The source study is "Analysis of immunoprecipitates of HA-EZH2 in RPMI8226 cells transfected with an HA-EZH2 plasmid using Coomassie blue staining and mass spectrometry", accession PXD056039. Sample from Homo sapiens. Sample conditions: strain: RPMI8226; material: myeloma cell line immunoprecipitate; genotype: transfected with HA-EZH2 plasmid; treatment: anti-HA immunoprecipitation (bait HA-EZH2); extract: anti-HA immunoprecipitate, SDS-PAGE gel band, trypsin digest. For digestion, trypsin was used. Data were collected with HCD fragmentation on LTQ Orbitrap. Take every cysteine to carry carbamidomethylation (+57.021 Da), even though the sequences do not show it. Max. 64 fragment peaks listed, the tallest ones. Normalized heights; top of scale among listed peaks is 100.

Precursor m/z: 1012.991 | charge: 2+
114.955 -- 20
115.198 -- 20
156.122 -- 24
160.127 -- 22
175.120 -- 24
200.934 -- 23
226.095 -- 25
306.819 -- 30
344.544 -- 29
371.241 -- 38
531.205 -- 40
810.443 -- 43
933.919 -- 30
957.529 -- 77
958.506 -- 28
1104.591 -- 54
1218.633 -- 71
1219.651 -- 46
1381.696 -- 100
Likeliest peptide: ATENDIYNFFS[Formyl]PLNPVR (0.85)
Elemental formula: C92H133N23O29; Matched intensity: 60%; Cleavages seen: 8 of 16
Fragment assignments: 175.120: y1 | 371.241: y3 | 531.205: b5 | 810.443: y7 | 957.529: y8 | 1104.591: y9 | 1218.633: y10 | 1381.696: y11